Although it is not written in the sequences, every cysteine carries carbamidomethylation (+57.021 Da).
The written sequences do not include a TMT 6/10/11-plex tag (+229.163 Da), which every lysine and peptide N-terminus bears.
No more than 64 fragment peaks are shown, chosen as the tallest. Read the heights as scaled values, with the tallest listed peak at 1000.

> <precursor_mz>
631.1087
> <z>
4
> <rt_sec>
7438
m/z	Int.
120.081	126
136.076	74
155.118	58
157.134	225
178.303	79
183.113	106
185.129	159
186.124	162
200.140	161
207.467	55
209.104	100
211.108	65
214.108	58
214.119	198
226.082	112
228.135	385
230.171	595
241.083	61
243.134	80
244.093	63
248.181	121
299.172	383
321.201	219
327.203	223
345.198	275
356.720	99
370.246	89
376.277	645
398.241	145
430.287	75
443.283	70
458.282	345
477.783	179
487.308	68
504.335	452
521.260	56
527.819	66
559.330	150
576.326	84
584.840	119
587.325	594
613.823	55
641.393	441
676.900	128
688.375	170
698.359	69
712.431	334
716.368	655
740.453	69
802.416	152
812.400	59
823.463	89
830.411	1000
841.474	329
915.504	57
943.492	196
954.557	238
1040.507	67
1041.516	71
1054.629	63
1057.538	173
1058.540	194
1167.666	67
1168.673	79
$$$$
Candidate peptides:
#1 DLEENLNIAINVIEAHQK: near certain, 99%
Formula: C105[13C]8H187N27[15N]2O35; Cleavages seen: 14 of 17; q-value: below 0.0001; Measured neutral mass: 2520.406 Da; Order not shown by the fragments: I8-I10, N11-V12
Annotated peaks: 830.411 b5 | 716.368 b4 | 376.277 y1 | 230.171 tag ion | 587.325 b3 | 504.335 y2 | 641.393 y3 | 228.135 NL internal | 299.172 NIA internal | 458.282 b2 | 712.431 y4 | 841.474 y5 | 345.198 b1 | 954.557 y6 | 157.134 IA-CO internal | 327.203 INV internal | 321.201 y3++ | 214.119 NV internal | 943.492 b6 | 1058.540 b7 M+1 | 477.783 y6++ | 1057.538 b7 | 688.375 a4 | 186.124 NV-CO internal | 200.140 NL-CO internal | 185.129 IA internal | 802.416 a5 | 559.330 a3 | 398.241 AINV internal | 226.082 EN-H2O internal | 209.104 AH internal | 356.720 y4++ | 823.463 y5-H2O | 243.134 LE internal | 1168.673 y8 M+1 | 430.287 a2 | 1041.516 b7-NH3 M+1 | 698.359 b4-H2O | 487.308 y2-NH3 | 1167.666 y8 | 1040.507 b7-NH3 | 244.093 EN internal | 812.400 b5-H2O | 915.504 a6

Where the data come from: The sample originates from Mus musculus. Triton X-100 insoluble spinal cord fraction, EasyPep trypsin/Lys-C digestion, TMT labelling, pooled, high-pH reversed-phase fractionation into 8 fractions, 135 min nanoLC gradient, Orbitrap Fusion Lumos, MS2 at 50k resolution. Recorded for this sample: material: spinal cord, Triton X-100 insoluble fraction; extract: 0.5% Triton X-100 insoluble fraction. The digesting enzyme was trypsin. Analysis was carried out on Orbitrap Fusion Lumos.